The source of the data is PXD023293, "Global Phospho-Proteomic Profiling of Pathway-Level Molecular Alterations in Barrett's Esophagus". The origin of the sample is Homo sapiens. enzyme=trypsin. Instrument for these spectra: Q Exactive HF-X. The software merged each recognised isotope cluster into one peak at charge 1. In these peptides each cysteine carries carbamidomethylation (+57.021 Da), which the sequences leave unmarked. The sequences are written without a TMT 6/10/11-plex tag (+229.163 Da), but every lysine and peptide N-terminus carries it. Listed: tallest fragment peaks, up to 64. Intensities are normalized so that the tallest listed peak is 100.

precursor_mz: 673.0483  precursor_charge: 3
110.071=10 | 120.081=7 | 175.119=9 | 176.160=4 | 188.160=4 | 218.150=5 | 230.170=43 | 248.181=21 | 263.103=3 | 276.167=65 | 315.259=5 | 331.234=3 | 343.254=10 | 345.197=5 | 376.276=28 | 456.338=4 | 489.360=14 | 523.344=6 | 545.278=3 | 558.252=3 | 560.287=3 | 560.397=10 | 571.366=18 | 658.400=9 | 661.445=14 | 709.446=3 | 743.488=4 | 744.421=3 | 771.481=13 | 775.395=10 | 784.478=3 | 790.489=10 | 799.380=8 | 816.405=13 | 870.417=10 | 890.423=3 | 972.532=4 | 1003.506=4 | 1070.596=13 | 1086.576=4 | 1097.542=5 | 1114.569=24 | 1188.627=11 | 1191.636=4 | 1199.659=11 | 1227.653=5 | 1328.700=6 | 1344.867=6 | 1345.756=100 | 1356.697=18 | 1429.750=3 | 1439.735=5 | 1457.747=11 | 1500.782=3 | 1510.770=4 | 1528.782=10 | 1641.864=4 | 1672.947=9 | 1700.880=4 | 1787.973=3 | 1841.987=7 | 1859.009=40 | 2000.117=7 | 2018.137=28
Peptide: DAERDALNIETAIK
Match probability: 99%
Modifications: only the fixed ones; Calculated mass: 2016.1257 Da; Error: -1.3 ppm; Cleavages seen: 9 of 13; Precursor neutral mass: 2016.123 Da; Cleavage: one end was not made by the enzyme
Fragment ions:
110.071=10 [?] | 120.081=7 [?] | 175.119=9 [?] | 176.160=4 [?] | 188.160=4 [?] | 218.150=5 [?] | 230.170=43 [cleaved tag] | 248.181=21 [?] | 263.103=3 [?] | 276.167=65 [?] | 315.259=5 [?] | 331.234=3 [?] | 343.254=10 [?] | 345.197=5 [b1] | 376.276=28 [y1] | 456.338=4 [?] | 489.360=14 [y2] | 523.344=6 [?] | 545.278=3 [b3] | 558.252=3 [?] | 560.287=3 [?] | 560.397=10 [y3] | 571.366=18 [?] | 658.400=9 [?] | 661.445=14 [y4] | 709.446=3 [?] | 743.488=4 [?] | 744.421=3 [?] | 771.481=13 [?] | 775.395=10 [?] | 784.478=3 [?] | 790.489=10 [y5] | 799.380=8 [b5-17] | 816.405=13 [b5] | 870.417=10 [b6-17] | 890.423=3 [?] | 972.532=4 [?] | 1003.506=4 [?] | 1070.596=13 [?] | 1086.576=4 [a8] | 1097.542=5 [b8-17] | 1114.569=24 [b8] | 1188.627=11 [?] | 1191.636=4 [?] | 1199.659=11 [a9] | 1227.653=5 [b9] | 1328.700=6 [a10] | 1344.867=6 [?] | 1345.756=100 [?] | 1356.697=18 [b10] | 1429.750=3 [a11] | 1439.735=5 [b11-18] | 1457.747=11 [b11] | 1500.782=3 [a12] | 1510.770=4 [b12-18] | 1528.782=10 [b12] | 1641.864=4 [b13] | 1672.947=9 [y13] | 1700.880=4 [?] | 1787.973=3 [?] | 1841.987=7 [?] | 1859.009=40 [?] | 2000.117=7 [?] | 2018.137=28 [?]